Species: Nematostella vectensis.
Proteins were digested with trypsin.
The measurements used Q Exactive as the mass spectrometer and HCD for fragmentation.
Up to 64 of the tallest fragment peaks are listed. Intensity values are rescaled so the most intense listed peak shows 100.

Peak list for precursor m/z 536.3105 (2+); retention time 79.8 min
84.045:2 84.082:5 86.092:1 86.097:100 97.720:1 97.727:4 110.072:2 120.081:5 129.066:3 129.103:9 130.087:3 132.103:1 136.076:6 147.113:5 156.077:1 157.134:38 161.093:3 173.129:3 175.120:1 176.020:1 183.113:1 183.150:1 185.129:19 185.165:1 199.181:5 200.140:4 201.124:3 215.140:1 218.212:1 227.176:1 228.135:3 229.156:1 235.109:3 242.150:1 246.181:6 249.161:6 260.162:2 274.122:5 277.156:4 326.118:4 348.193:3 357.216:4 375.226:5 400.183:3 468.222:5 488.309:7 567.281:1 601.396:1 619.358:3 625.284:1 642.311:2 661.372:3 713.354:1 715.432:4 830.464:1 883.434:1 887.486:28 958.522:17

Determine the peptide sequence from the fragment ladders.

Since the precursor at m/z 536.3105 has charge 2+, its neutral mass is 1070.606 Da.

y series | from C-terminus | start H2O + H+ (19.018):
y1 147.113: +128.095 = K
y2 246.181: +99.068 = V
y3 375.226: +129.045 = E
y4 488.309: +113.083 = L/I
y5 601.396: +113.087 = L/I
y6 715.432: +114.036 = N
y7 830.464: +115.032 = D
y8 887.486: +57.022 = G
y9 958.522: +71.036 = A
What remains between the final y ion and the whole peptide (MH+)? 113.09 = L/I

The b-ion series, read from the N-terminus, with a start of 1.007 (one proton):
b2 185.129: +184.122 = possibly A + L/I
b3 242.150: +57.021 = G

Result: LAGDNLLEVK, 1070.597 Da (calculated). The mass differences alone cannot distinguish L from I.

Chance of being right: 99%
Assigned peaks:
- immonium E-H2O, 84.045
- immonium K-NH3, 84.082
- immonium L/I, 86.097
- int. AG, 129.066
- y1-H2O, 129.103
- y1-NH3, 130.087
- y1, 147.113
- a2, 157.134
- b2, 185.129
- int. LL-CO, 199.181
- int. NL-CO, 200.140
- int. LL, 227.176
- int. NL, 228.135
- y2-NH3, 229.156
- b3, 242.150
- y2, 246.181
- y3-H2O, 357.216
- y3, 375.226
- int. GDNL, 400.183
- y4, 488.309
- b6-NH3, 567.281
- y5, 601.396
- y6, 715.432
- y7, 830.464
- y8, 887.486
- y9, 958.522